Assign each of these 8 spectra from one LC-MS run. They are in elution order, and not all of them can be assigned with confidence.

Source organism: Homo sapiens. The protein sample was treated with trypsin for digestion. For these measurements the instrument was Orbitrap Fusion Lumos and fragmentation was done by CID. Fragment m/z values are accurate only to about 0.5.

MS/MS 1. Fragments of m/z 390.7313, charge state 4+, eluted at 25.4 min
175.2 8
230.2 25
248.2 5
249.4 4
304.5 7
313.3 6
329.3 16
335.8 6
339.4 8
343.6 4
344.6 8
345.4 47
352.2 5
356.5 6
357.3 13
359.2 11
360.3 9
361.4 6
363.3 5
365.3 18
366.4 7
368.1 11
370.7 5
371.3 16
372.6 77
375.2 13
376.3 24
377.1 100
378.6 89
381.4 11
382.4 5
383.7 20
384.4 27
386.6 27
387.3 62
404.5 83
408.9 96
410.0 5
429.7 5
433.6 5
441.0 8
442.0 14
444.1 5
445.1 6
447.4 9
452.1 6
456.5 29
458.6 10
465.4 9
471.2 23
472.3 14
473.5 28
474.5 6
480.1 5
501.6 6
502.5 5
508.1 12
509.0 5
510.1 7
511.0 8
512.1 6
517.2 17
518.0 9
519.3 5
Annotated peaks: none
Top hit: not identified

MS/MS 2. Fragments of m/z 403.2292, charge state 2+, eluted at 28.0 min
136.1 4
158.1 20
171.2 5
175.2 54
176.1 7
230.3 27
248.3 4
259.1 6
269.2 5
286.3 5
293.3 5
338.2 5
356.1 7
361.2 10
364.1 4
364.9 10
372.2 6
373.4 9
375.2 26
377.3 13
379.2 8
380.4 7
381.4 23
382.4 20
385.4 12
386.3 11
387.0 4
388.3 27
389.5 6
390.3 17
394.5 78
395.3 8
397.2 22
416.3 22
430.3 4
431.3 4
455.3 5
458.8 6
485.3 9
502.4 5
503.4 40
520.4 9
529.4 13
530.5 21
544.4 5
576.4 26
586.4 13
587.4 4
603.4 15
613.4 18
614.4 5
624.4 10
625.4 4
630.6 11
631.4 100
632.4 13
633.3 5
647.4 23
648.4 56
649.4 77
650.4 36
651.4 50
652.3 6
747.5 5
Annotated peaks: none
Top hit: unidentified

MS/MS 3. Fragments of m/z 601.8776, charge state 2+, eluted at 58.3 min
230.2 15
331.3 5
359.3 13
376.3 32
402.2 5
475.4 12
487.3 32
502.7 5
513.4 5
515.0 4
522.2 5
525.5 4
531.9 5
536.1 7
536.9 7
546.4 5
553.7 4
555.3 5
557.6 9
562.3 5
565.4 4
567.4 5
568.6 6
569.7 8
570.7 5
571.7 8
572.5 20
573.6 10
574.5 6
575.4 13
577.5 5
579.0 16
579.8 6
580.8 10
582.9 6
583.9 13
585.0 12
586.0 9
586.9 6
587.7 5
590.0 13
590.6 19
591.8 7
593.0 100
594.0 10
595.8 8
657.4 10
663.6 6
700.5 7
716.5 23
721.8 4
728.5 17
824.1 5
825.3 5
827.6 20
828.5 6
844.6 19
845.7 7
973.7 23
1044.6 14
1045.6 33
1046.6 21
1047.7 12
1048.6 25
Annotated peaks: {"a1": 331.3, "b1": 359.3, "y1": 376.3, "y2": 475.4, "b2": 487.3, "y3": 546.4, "a3": 572.5, "precursor-H2O++": 593.0, "b4": 657.4, "a5": 700.5, "y5": 716.5, "b5": 728.5, "b6": 827.6, "b6 iso1": 828.5, "y6": 844.6, "y6 iso1": 845.7}
Top hit: [+229.1629]-EQLGAVK[+229.1629]
How sure: 60%
Other candidates: another sequence or form, 40%

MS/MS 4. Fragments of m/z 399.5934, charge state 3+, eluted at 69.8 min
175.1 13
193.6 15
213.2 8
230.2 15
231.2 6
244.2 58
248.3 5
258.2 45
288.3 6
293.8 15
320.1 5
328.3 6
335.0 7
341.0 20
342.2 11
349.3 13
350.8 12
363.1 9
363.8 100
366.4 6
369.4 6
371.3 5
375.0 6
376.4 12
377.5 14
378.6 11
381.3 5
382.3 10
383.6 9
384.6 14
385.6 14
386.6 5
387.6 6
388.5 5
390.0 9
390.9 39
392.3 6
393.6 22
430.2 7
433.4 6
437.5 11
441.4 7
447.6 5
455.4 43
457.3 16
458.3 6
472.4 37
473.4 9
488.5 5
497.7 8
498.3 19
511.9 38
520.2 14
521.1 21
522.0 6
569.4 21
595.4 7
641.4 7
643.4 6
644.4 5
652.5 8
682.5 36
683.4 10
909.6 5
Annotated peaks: {"y1": 175.1, "b1++": 193.6, "b2++": 258.2, "y2": 288.3, "b5-H2O++": 390.0, "precursor-H2O+++": 393.6, "b6++": 455.4, "y4": 472.4, "y4 iso1": 473.4, "b2-NH3": 498.3, "b7++": 511.9, "b3-NH3": 595.4, "y6": 682.5, "y6 iso1": 683.4, "b6": 909.6}
Top hit: [+229.1629]-REPIALIR
How sure: 55%
Other candidates: another sequence or form, 45%

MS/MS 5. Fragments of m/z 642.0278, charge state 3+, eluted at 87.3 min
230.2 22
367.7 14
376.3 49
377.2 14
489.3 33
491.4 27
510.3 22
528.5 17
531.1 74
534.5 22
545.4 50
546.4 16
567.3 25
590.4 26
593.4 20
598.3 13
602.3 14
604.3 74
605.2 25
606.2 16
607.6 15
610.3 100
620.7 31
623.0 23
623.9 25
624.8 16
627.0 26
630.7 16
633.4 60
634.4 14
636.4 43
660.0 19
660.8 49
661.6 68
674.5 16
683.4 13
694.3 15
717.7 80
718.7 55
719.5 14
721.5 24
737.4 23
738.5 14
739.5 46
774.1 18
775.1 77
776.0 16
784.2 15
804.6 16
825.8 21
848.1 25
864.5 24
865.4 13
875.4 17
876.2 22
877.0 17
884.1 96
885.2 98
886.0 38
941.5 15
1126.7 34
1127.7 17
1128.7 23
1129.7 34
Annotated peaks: {"y1": 376.3, "y1 iso1": 377.2, "b3": 489.3, "y2": 491.4, "y5++": 531.1, "b4": 604.3, "b4 iso1": 605.2, "precursor-H2O+++": 636.4, "b8++": 660.0, "y7++": 660.8, "b9++": 717.7, "b10++": 775.1, "y10++": 804.6, "b6": 864.5, "b6 iso1": 865.4}
Top hit: [+229.1629]-SGDDLFPK[+229.1629]DDK[+229.1629]
How sure: 90%
Error: +3.0 ppm
Bond coverage: 7 of 10
Species: Homo sapiens

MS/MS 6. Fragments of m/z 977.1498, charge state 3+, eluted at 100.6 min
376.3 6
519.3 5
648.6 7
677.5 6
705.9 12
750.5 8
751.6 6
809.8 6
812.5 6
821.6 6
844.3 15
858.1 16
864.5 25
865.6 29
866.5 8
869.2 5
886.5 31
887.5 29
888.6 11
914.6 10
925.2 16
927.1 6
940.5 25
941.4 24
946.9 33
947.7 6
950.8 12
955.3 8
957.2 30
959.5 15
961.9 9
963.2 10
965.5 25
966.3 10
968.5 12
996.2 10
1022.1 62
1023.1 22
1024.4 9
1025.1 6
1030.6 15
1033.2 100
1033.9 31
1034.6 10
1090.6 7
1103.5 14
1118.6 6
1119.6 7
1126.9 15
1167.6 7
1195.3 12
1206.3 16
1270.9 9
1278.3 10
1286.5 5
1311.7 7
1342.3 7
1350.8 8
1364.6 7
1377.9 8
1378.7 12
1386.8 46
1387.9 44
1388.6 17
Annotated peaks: none
Top hit: unknown

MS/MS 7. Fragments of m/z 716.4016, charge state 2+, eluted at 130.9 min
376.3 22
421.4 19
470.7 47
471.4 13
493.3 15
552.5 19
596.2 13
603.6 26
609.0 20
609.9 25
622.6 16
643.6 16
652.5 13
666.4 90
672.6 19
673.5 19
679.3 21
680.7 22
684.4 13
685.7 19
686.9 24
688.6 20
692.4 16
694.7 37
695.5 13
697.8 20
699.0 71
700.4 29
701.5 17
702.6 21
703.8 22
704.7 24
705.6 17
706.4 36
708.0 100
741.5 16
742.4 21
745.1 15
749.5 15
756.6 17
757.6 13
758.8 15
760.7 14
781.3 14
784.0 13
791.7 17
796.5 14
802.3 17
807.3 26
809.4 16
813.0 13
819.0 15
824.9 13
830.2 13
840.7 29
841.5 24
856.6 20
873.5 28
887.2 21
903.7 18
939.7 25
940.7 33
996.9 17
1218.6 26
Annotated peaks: none
Top hit: not identified

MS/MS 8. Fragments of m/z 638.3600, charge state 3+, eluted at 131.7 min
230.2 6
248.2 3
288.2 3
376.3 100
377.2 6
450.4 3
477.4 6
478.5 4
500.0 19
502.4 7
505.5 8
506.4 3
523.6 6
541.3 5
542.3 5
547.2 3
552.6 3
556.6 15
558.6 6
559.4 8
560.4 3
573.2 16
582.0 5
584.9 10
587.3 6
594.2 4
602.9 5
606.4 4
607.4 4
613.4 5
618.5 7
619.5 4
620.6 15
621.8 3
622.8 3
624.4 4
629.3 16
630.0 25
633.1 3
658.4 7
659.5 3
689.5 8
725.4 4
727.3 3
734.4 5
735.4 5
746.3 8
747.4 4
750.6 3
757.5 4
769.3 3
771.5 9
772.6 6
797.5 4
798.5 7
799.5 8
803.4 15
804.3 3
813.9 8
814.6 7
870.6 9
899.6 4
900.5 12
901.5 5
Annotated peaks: none
Top hit: no reliable match